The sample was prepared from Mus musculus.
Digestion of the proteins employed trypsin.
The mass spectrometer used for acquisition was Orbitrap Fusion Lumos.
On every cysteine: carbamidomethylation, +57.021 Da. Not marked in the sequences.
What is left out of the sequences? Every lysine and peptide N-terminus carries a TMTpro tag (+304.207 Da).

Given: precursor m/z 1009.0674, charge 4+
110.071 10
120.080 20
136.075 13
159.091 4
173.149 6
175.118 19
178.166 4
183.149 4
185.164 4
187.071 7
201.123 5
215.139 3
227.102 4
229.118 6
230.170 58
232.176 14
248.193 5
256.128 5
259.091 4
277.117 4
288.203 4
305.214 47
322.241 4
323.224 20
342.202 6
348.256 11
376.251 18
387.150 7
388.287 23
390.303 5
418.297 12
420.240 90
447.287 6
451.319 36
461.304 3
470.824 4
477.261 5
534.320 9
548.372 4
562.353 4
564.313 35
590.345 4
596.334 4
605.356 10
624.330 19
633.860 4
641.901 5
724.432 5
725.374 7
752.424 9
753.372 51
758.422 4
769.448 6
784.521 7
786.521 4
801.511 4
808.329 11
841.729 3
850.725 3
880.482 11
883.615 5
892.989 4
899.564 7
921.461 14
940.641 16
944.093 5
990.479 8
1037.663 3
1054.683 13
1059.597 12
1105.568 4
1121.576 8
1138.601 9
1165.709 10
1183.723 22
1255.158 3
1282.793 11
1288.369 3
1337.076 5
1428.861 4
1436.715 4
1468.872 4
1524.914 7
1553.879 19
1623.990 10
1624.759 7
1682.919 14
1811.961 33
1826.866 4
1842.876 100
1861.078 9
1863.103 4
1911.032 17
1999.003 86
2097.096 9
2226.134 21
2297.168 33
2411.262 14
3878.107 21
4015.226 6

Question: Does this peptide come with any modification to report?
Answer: Affirmative: deamidation on N1.

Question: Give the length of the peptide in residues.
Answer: Its length is 26 residues.

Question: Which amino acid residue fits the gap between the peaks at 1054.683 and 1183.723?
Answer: A difference of 129.040 is observed; it matches glutamate (E), residue mass 129.043.

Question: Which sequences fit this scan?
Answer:
#1 N(deam)GFEPASLKEEVGEEAIVELVENGKK (0.99)

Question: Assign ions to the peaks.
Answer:
y_1	451.319
y_2	883.615
y_3	940.641
y_3++	470.824
y_4	1054.683
y_5	1183.723
y_6	1282.793
y_6++	641.901
y_8	1524.914
y_9	1623.990
b_1	420.240
b_2	477.261
b_3	624.330
b_4	753.372
b_6	921.461
b_8	1121.576
b_9	1553.879
b_10	1682.919
b_11	1811.961
b_12	1911.032
b_14	2097.096
b_15	2226.134
b_16	2297.168
b_18++	1255.158
y_4-NH3	1037.663
y_5-H2O	1165.709
b_7-H2O	990.479
a_3	596.334
a_4	725.374
int PAS	256.128
int IVE	342.202
int GEEA	387.150
int PASLK	801.511
imm(F)	120.080
cleaved tag	305.214

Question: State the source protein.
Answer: Myosin-9 (Myh9, Q8VDD5), residues 39 to 64.